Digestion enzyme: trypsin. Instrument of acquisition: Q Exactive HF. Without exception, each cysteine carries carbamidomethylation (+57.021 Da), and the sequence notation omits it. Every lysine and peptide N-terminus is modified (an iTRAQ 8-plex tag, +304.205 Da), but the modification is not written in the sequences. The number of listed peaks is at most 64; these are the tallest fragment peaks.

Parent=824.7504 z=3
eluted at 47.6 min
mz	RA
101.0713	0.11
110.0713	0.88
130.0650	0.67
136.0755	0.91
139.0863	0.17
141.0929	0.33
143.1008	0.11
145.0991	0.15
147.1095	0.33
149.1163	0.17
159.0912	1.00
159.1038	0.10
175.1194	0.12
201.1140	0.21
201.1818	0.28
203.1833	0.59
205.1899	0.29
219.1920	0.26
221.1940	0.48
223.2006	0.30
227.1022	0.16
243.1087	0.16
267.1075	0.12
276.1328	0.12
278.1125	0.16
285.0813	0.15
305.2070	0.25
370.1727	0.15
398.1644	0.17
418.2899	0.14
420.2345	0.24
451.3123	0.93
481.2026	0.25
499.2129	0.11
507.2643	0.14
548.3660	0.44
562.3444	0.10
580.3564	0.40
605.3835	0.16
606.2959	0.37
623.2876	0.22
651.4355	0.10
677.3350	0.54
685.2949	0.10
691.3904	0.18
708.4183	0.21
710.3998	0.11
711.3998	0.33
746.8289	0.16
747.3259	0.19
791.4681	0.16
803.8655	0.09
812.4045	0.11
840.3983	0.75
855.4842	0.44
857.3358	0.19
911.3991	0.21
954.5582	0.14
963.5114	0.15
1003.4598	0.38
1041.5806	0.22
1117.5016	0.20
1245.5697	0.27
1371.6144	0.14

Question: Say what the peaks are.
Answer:
451.3123 y1
580.3564 y2
708.4183 y3
855.4842 y4
954.5582 y5
1041.5806 y6
420.2345 b1
606.2959 b3
677.3350 b4
840.3983 b5
1003.4598 b6
1117.5016 b7
1245.5697 b8
562.3444 y2-H2O
691.3904 y3-NH3
812.4045 a5
243.1087 int NQ
276.1328 int FQ
278.1125 int YN
101.0713 immonium Q
136.0755 immonium Y
159.0912 immonium W

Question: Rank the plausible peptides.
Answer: DADAYYNQWSVFQEK [very strong, 99%]